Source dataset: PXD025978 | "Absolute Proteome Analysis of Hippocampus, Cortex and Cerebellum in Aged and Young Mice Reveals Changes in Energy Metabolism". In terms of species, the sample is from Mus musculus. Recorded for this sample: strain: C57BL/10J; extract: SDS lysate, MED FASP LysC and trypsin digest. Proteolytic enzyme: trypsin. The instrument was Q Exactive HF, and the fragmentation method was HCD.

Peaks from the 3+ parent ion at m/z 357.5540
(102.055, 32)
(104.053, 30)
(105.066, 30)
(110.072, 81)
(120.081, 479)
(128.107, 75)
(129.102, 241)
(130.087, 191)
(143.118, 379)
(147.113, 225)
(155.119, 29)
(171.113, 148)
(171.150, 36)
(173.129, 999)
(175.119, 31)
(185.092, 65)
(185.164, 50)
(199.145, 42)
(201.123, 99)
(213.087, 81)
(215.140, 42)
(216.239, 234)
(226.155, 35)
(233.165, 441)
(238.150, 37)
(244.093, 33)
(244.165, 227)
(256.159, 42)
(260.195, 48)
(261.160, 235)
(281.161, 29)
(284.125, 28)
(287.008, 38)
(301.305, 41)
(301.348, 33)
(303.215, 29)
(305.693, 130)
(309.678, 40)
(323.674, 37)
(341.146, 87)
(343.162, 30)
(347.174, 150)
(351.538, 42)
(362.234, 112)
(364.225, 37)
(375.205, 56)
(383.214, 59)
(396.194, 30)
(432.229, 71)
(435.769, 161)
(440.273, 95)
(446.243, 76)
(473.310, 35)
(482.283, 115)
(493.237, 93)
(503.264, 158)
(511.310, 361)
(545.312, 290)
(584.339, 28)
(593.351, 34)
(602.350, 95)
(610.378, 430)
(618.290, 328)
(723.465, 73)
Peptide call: SIFLVAHRK
ID confidence: firm, 99%
Modified residues: none
Formula: C50H83N15O11
Theoretical neutral mass: 1069.6396 Da
Explained intensity: 61%
Bond coverage: 7 of 8
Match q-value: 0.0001
From protein: Signal peptidase complex subunit 2 (Spcs2, Q9CYN2)
Residues: 138-146
Protein's organism: Mus musculus
Residues the ladder does not order: S1-I2
Peaks accounted for:
y1	147.11
y2	303.22
y3	440.27
y4	511.31
y4^2	256.16
y5	610.38
y5^2	305.69
y6	723.47
y6^2	362.23
y7^2	435.77
b2	201.12
y1-18	129.10
y1-17	130.09
y5-17	593.35
a2	173.13
internal VA-28	143.12
internal VA	171.11
internal IF-28	233.17
internal IF	261.16
internal IFLV	473.31
Imm-H	110.07
Imm-F	120.08